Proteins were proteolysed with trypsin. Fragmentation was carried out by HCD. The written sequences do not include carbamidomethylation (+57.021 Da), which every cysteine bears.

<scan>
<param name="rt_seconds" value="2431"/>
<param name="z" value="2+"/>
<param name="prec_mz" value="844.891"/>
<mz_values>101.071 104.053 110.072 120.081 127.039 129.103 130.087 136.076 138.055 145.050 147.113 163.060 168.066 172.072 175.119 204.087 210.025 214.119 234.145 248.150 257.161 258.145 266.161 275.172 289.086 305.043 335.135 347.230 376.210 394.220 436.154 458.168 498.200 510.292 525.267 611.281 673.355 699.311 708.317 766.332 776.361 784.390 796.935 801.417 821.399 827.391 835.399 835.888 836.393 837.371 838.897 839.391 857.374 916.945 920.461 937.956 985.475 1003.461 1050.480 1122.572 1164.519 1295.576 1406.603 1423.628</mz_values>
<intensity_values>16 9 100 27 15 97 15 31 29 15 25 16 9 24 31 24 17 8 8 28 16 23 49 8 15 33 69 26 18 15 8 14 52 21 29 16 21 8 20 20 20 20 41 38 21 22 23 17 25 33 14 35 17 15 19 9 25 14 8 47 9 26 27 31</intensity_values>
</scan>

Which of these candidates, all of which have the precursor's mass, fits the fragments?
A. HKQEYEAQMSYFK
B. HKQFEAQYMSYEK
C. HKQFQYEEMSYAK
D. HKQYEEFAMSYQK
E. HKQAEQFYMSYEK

(D)
For the b and y ions, the match counts are 7 for A, 6 for B, 8 for C, 10 for D and 6 for E.

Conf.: 99%
Annotation: 110.072 (Imm-H); 129.103 (y1-H2O+); 266.161 (b2+); 1423.628 (y11+); 136.076 (Imm-Y); 525.267 (y4+); 248.150 (b2-H2O+); 120.081 (Imm-F); 1406.603 (y11-NH3+); 1295.576 (y10+); 147.113 (y1+); 836.393 (precursor-H2O++ M+1); 258.145 (y2-NH3+); 776.361 (y12++); 376.210 (b3-H2O+); 835.888 (precursor-H2O++); 257.161 (y2-H2O+); 101.071 (Imm-Q); 394.220 (b3+); 130.087 (y1-NH3+); 1003.461 (y8+); 1164.519 (b9+); 104.053 (Imm-M); 275.172 (y2+)